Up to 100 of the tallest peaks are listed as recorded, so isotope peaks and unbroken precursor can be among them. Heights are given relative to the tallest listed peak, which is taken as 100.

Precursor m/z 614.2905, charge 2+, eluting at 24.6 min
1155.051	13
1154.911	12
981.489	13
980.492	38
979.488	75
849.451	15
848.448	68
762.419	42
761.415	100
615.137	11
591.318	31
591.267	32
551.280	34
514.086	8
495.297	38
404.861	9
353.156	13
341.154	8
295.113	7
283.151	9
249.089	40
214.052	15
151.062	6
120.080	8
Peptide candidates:
* TM[+15.9949]MSPLFQEK	0.90
PTMs: oxidation on M2 | Chemical formula: C53H86N12O17S2 | Error: -0.9 ppm | Explained intensity: 67% | Cleavages seen: 4 of 9 | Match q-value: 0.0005 | From protein: Uncharacterized protein (SS50377_15494, V6LL83)
Annotated peaks: y_4 at 551.280, y_6 at 761.415, y_7 at 848.448, y_8 at 979.488, b_2 at 249.089, imm F at 120.080, y_6 iso1 at 762.419, y_7 iso1 at 849.451, y_8 iso1 at 980.492, y_8 iso2 at 981.489

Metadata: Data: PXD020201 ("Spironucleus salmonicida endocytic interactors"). Sample species: Spironucleus salmonicida. Conditions of this sample: extract: native anti-HA co-immunoprecipitation eluate. The sample was digested using trypsin. The peptides were measured on Orbitrap Fusion Lumos.